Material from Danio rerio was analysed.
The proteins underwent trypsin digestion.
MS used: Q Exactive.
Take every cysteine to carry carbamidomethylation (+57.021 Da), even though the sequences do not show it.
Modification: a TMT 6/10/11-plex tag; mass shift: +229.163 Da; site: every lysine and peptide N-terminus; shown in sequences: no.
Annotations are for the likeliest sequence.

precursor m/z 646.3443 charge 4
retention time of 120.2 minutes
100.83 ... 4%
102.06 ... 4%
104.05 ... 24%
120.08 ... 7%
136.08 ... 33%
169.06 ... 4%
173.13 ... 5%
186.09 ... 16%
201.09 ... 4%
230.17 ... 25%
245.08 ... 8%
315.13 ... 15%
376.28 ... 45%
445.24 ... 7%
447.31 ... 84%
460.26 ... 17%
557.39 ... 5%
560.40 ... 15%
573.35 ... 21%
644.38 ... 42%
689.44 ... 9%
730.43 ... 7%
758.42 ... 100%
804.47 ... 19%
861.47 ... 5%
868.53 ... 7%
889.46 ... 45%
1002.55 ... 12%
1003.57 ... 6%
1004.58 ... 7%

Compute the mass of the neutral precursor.
The m/z less the proton mass (1.00728), all multiplied by 4, is 2581.348 Da.

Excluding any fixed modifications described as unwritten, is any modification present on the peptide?
The answer is no.

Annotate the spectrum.
y1 376.28 | y2 447.31 | y3 560.40 | y4 689.44 | y5 804.47 | y7 1004.58 | b2 460.26 | b3 573.35 | b4 644.38 | b5 758.42 | b6 889.46 | b7 1002.55 | a5 730.43 | a6 861.47 | int AN 186.09 | int AE 201.09 | int DE 245.08 | int NAE 315.13 | E immonium 102.06 | M immonium 104.05 | Y immonium 136.08 | whole tag 230.17

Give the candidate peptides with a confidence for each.
TELANMINAEYVSLDELAK
Estimated probability: 99%

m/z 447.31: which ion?
For m/z 447.31, the assignment is y2: the last 2 residues (AK), charge 1+.